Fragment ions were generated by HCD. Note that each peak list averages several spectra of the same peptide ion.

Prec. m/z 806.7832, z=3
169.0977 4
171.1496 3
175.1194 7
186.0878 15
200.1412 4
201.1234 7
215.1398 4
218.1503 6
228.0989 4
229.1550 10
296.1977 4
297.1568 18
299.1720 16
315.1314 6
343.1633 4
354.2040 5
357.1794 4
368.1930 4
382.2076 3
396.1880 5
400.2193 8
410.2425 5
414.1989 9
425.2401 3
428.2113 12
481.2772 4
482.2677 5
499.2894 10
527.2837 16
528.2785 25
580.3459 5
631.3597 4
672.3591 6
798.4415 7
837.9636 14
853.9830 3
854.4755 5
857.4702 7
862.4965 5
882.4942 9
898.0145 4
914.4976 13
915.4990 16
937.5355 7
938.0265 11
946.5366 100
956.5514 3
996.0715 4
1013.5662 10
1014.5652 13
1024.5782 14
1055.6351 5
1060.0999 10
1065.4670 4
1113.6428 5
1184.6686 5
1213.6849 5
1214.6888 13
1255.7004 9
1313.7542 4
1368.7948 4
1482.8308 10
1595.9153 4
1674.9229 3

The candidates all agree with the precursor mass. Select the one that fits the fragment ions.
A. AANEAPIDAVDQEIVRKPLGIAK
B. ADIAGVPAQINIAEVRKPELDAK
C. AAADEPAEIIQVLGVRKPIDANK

B, i.e. ADIAGVPAQINIAEVRKPELDAK. Number of matched b and y ions: 1 for A, 17 for B and 0 for C.

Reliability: 0.99
Fragment assignments:
169.10 internal PA
200.14 y2-H2O
201.12 y2-NH3
218.15 y2
297.16 internal PAQ
299.17 internal NIA
357.18 internal DIAG
400.22 a5
410.24 internal PAQI
428.21 b5
499.29 a6
527.28 b6
672.36 y6
853.98 y15-NH3++
854.48 y15-NH3++ M+1
862.50 y15++
898.01 y16++
937.54 y17-H2O++
938.03 y17-NH3++
946.54 y17++
956.55 y8
996.07 y18++
1024.58 y19++
1055.64 y9
1060.10 y20++
1184.67 y10
1255.70 y11
1368.79 y12
1482.83 y13
1595.92 y14